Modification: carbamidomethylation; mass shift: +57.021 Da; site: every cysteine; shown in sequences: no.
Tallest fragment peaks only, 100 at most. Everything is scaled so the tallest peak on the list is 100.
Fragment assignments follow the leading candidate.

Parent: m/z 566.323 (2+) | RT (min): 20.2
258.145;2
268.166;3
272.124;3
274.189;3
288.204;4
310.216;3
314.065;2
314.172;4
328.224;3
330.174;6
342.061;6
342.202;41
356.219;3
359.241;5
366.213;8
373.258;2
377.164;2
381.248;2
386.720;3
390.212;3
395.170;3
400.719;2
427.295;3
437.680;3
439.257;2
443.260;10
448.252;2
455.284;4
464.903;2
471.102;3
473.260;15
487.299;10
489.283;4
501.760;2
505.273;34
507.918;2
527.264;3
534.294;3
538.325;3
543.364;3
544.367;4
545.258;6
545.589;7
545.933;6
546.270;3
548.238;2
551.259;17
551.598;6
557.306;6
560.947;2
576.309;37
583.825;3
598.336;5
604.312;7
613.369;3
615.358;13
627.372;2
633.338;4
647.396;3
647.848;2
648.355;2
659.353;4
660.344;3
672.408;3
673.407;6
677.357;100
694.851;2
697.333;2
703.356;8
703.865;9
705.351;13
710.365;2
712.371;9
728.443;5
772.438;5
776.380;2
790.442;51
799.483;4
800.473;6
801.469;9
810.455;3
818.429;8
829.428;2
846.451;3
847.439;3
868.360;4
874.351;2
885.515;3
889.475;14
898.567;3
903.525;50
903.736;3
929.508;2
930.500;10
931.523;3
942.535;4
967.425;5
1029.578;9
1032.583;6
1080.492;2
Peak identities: 448.252 [y4] | 505.273 [y5 +G] | 576.309 [y6 +A] | 677.357 [y7 +T] | 790.442 [y8 +L] | 903.525 [y9 +L] | 342.202 [b3 +VEL] | 455.284 [b4 +L] | 627.372 [b6 +TA] | 330.174 [y3-17] | 659.353 [y7-18] | 772.438 [y8-18] | 386.720 [y8-18^2] | 885.515 [y9-18] | 443.260 [y9-18^2] | 538.325 [b5-18] | 427.295 [a4] | 328.224 [internal LLT] | 356.219 [internal ELL]
Rank 1: VELLTAGTTAR
Assignment confidence: very high, 99%
PTMs: none
Calculated mass: 1130.6295 Da
Share of listed intensity explained: 49%
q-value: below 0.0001
Organism: Myxococcus xanthus
Stretches of unproven order: V1-E2, T8-R11

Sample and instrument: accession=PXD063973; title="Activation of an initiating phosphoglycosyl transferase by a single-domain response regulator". Sample from Myxococcus xanthus DK 1622. Sample details: strain: DK1622 background; material: cells. The protease here was trypsin. Mass spectrometer: Orbitrap Exploris 480. Fragmentation method: HCD.